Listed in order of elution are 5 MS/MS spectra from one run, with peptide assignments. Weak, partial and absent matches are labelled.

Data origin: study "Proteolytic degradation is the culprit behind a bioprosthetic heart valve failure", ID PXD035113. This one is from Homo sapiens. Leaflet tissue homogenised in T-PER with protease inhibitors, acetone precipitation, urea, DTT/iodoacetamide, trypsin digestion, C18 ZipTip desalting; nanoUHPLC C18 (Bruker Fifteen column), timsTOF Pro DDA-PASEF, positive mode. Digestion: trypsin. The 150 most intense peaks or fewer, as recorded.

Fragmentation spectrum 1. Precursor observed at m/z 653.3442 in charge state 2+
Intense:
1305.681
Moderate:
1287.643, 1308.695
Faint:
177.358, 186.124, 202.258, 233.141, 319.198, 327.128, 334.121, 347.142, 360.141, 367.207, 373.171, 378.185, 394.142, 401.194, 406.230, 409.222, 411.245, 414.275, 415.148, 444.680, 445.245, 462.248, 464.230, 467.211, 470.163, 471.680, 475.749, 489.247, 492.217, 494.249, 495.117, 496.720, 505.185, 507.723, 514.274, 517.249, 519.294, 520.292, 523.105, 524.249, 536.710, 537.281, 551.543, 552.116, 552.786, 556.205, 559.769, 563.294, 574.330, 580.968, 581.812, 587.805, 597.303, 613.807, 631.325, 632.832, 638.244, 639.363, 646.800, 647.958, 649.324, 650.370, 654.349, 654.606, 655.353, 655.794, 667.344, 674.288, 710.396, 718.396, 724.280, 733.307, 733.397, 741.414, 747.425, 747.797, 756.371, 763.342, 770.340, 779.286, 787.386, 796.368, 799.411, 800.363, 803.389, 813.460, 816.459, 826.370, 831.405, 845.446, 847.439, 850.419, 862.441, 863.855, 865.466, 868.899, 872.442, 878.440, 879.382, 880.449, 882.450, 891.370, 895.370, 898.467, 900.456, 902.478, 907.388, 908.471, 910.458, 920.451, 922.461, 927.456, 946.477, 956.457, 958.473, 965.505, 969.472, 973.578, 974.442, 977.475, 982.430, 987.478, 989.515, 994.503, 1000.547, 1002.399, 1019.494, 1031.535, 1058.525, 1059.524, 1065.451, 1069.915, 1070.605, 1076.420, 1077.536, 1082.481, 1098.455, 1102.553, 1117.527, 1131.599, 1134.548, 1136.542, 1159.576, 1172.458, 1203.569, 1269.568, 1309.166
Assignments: y3 (319.198) | y4 (406.230) | y7 (747.425) | y8 (862.441) | b5 (674.288) | b7 (900.456) | b8 (987.478) | b8^2 (494.249) | b9 (1058.525) | b10 (1159.576) | y9-H2O (1000.547) | b6-NH3 (770.340) | b7-H2O (882.450) | b8-H2O (969.472) | precursor (1305.681)
ID: TWRN[Deamidated]DLISATK
Match confidence: highly likely, 90%

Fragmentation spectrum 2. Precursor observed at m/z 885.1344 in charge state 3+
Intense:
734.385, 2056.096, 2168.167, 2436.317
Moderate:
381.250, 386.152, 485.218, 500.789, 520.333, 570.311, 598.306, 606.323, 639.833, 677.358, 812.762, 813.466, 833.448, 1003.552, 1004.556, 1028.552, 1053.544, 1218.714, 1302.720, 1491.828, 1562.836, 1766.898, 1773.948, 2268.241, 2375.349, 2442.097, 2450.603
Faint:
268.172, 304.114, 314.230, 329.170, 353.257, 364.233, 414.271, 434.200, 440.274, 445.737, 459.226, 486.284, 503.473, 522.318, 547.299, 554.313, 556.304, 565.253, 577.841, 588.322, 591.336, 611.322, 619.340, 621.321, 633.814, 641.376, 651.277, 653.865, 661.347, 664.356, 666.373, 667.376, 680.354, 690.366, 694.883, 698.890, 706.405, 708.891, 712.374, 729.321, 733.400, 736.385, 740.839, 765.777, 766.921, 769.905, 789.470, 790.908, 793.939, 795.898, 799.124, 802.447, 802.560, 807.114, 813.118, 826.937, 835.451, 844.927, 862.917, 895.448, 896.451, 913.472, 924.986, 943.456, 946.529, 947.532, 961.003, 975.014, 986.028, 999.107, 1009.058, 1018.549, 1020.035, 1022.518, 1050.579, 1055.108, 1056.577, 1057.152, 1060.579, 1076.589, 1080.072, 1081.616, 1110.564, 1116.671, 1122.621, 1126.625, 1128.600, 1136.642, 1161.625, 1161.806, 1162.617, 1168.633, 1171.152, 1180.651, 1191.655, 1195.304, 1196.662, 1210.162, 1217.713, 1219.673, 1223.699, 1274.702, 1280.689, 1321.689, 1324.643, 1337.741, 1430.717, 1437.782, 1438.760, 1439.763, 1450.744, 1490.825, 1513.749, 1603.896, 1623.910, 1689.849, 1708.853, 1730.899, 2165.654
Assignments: y5 (606.323) | y6 (677.358) | y7 (734.385) | y8 (833.448) | y9 (946.529) | y10 (1003.552) | y13 (1274.702) | y14 (1437.782) | y16 (1730.899) | y19 (2056.096) | y19^2 (1028.552) | y21 (2268.241) | y23 (2436.317) | b4 (386.152) | b5 (485.218) | b6 (598.306) | y5-H2O (588.322) | y19-NH3^2 (1020.035) | y20-NH3^2 (1076.589) | y22-NH3^2 (1161.625) | y23-NH3^2 (1210.162) | b16-H2O (1689.849) | a6 (570.311) | internal PAVL (381.250) | y9 13C (947.532) | y10 13C (1004.556)
ID: GC[Carbamidomethyl]PAVLPIDH[Carbamidomethyl]VYGTLGIVGATTTQR
Match confidence: about even, 55%
Other contenders: GC[Carbamidomethyl]PAVLPID[Carbamidomethyl]HVYGTLGIVGATTTQR [less likely, 15%]
The peaks do not settle the modification site.

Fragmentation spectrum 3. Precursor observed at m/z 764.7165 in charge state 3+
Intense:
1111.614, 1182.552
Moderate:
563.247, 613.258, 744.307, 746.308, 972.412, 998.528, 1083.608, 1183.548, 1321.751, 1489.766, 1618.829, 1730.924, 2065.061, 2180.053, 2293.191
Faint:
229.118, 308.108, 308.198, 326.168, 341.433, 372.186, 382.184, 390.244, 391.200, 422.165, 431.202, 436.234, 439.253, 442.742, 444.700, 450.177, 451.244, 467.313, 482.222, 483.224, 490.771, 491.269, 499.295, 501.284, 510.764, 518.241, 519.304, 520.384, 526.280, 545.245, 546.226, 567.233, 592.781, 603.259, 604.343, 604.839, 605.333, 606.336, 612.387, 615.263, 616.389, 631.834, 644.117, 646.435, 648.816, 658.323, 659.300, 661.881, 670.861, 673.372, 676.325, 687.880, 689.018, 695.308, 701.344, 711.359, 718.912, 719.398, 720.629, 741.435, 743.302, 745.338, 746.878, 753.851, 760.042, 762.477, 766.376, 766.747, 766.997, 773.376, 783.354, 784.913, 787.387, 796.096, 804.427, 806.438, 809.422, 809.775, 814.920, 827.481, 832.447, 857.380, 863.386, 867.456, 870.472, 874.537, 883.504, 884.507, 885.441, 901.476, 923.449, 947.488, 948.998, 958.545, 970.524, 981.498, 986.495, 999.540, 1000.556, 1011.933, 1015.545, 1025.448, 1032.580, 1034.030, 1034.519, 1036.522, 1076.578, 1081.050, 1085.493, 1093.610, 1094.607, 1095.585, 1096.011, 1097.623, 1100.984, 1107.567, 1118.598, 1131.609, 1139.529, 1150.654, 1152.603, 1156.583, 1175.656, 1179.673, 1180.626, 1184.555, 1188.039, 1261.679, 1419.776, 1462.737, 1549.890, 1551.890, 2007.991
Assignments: -
ID: no confident match

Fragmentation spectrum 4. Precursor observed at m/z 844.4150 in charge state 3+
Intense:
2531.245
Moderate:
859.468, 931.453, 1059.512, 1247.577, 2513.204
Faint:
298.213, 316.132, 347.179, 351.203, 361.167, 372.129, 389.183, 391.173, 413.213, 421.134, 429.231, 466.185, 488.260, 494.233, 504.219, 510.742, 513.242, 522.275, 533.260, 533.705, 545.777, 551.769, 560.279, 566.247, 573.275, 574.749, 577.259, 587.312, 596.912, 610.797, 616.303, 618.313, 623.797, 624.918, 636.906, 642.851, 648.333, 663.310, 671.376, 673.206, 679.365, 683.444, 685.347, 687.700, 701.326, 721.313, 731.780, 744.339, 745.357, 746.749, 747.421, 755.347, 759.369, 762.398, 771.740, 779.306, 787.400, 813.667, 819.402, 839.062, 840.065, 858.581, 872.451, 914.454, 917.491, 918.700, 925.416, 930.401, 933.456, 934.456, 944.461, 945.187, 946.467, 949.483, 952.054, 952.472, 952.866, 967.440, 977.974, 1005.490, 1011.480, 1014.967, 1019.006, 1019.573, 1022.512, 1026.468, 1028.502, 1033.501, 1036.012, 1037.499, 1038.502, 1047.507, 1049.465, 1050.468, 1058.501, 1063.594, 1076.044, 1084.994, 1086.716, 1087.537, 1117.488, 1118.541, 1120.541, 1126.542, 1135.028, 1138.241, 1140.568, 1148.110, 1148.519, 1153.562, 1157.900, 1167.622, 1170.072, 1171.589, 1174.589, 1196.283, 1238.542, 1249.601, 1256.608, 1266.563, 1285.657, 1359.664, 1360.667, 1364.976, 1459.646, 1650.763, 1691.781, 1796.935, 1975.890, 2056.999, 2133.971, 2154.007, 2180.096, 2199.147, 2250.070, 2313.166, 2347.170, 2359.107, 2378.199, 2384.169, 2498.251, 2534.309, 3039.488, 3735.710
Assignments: y3 (351.203) | y4 (488.260) | y6 (745.357) | y8 (944.461) | y9 (1058.501) | y10 (1171.589) | y11^2 (642.851) | b9 (931.453) | b11^2 (623.797) | b12 (1359.664) | b21 (2384.169) | y10-H2O (1153.562) | y18-H2O (2180.096) | y9 13C (1059.512) | b12 13C (1360.667)
ID: SMGGKEDLIWELLNQAQEHFGK isolated at M+1
Match confidence: about even, 40%

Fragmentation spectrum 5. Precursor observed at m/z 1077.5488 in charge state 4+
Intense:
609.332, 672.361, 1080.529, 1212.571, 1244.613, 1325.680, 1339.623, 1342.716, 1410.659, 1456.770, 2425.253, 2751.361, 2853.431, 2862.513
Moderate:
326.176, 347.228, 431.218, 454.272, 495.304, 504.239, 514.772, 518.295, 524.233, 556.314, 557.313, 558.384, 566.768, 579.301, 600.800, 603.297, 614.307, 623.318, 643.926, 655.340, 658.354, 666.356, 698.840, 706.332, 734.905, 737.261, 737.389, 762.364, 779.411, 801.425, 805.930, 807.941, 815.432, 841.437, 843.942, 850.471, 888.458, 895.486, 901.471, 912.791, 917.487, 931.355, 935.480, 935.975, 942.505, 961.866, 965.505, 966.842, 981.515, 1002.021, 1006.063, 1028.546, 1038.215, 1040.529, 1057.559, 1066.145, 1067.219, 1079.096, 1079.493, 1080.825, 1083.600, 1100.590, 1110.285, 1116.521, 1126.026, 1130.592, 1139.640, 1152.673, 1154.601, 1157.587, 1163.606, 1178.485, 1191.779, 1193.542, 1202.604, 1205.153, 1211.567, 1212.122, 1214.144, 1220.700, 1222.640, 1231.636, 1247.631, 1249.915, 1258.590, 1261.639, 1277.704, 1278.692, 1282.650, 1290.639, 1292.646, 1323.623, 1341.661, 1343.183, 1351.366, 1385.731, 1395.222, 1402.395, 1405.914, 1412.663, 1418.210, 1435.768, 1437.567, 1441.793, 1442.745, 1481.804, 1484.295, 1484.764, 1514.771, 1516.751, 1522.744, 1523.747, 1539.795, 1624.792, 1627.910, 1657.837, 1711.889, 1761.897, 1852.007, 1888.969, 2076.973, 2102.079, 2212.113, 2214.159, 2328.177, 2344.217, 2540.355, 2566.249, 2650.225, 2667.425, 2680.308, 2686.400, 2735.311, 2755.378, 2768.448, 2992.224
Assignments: -
ID: unknown